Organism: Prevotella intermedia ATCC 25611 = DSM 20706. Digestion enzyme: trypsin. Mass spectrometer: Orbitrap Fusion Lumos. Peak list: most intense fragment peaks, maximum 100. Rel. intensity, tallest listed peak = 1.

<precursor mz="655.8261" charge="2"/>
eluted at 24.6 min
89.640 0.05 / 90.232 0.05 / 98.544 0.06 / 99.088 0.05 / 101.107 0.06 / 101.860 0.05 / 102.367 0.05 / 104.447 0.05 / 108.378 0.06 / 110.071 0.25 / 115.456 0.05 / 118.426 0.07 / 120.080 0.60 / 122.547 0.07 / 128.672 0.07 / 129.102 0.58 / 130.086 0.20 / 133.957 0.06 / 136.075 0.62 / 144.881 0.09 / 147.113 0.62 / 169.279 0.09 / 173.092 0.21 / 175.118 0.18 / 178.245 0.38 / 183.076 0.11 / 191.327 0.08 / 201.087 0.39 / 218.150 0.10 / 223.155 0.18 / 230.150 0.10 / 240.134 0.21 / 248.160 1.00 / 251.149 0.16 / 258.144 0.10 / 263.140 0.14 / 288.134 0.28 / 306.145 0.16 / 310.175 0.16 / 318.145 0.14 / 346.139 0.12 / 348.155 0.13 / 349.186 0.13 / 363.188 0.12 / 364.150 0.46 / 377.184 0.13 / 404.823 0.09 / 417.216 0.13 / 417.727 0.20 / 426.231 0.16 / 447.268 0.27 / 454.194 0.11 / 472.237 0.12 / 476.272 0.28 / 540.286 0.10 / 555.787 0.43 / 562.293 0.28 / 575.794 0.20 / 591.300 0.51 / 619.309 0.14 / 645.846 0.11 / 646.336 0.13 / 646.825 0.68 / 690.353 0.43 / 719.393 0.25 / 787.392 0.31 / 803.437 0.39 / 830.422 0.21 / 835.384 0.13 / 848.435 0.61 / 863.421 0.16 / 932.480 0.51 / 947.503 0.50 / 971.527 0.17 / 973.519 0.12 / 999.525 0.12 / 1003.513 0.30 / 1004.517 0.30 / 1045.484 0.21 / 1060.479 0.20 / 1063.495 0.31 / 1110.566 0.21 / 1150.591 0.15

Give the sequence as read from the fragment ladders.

The precursor, m/z 655.8261 with charge state 2+, has neutral mass 1309.638 Da.

The y-ion series, read from the C-terminus, with a start of 19.018 (water plus a proton):
y1 147.113: +128.095 = K
y2 248.160: +101.047 = T
y3 363.188: +115.028 = D
y4 476.272: +113.084 = L/I
y5 591.300: +115.028 = a gap consistent with D
y6 719.393: +128.093 = K
y7 848.435: +129.042 = E
y8 947.503: +99.068 = V
y9 1110.566: +163.063 = Y
From the last y ion up to MH+: 200.08 = a gap (could be A + E, in either order)

Start at 1.007 (a proton) and follow the b series from the N-terminus:
b2 201.087: +200.080 = a gap (could be A + E, in either order)
b3 364.150: +163.063 = Y
b? 835.384: +471.234 = an unassigned stretch
b? 1063.495: +228.111 = a gap (could be D + L/I, or E + V, or M + P, in either order)
Remaining mass between the last b ion and MH+ - H2O: 229.14 = a gap (could be K + T, in either order)

From these steps alone: <gap 200.080>YVEK<gap 115.028>LDTK. I and L are not distinguished.

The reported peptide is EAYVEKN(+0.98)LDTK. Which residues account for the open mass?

EA accounts for the 200.080 gap (calc. 200.080).
N(+0.98) accounts for the 115.028 gap (calc. 115.027).
Whole peptide: calculated 1309.640 Da, measured 1309.638.

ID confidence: very strong, 99%
Matched peaks:
147.11  y1+ +K
248.16  y2+ +T
363.19  y3+ +D
476.27  y4+ +L
591.30  y5+ +N(+0.98)
719.39  y6+ +K
848.44  y7+ +E
947.50  y8+ +V
1110.57  y9+ +Y
555.79  y9++
201.09  b2+ +EA
364.15  b3+ +Y
835.38  b7+
1063.50  b9+ +LD
129.10  y1-H2O+
130.09  y1-NH3+
230.15  y2-H2O+
830.42  y7-H2O+
183.08  b2-H2O+
346.14  b3-H2O+
1045.48  b9-H2O+
173.09  a2+
646.83  prec-H2O++
240.13  EK-H2O internal
258.14  EK internal
263.14  YV internal
472.24  VEKN(+0.98) internal
101.11  imm. K
136.08  imm. Y